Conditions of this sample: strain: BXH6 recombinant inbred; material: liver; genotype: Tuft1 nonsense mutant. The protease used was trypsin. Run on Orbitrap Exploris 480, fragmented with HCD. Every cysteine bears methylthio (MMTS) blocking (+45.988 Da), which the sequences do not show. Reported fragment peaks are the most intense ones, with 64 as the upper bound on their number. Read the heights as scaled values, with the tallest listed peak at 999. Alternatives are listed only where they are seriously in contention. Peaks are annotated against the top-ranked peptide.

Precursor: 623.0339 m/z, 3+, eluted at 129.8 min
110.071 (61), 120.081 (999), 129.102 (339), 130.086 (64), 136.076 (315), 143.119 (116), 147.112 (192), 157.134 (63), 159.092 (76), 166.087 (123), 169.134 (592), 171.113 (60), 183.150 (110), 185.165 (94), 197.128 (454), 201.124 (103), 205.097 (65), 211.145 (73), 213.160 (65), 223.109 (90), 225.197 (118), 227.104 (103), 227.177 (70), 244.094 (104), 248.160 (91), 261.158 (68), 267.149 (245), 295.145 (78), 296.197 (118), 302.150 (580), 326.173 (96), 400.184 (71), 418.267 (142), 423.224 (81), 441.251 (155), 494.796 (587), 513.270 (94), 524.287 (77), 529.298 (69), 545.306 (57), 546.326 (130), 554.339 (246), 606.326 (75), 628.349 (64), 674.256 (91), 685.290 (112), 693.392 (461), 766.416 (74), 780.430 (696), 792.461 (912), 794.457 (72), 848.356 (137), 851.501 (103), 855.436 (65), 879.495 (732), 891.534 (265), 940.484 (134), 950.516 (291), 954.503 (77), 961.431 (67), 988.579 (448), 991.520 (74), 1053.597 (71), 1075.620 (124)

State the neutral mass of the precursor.
Result 1866.080 Da; calc: (m/z − 1.00728) × 3.

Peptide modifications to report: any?
No modifications to list.

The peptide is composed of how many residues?
Peptide length = 17 residues.

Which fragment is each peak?
y1 +K	147.112
y2 +T	248.160
y4 +GL	418.267
y5 +Q	546.326
y6 +F	693.392
y7 +V	792.461
y8 +V	891.534
y9 +P	988.579
y9++	494.796
b2 +IP	211.145
b5 +FPV	554.339
b7 +PE	780.430
b8 +V	879.495
b10 +PV	1075.620
y1-H2O	129.102
y1-NH3	130.086
y4-NH3++	201.124
y5-NH3	529.298
a2	183.150
a8	851.501
int. GL-CO	143.119
int. PV-CO	169.134
int. GL	171.113
int. PV	197.128
int. PE	227.104
int. VPV	296.197
int. VPE	326.173
int. PVPE	423.224
int. PFPV	441.251
int. PVVFQG	628.349
imm. F	120.081

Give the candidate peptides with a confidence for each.
IPFPVPEVPVVFQGLTK
Reliability: near certain

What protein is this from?
Interferon-induced protein 35 (Ifi35, F7FJL7), residues 41 to 57.

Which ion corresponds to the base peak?
The ion imm. F accounts for m/z 120.081: the immonium ion of phenylalanine.

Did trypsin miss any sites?
There are none.

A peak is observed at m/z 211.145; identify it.
The peak at m/z 211.145 is the ion b2, which here means the first 2 residues (IP), charge 1+.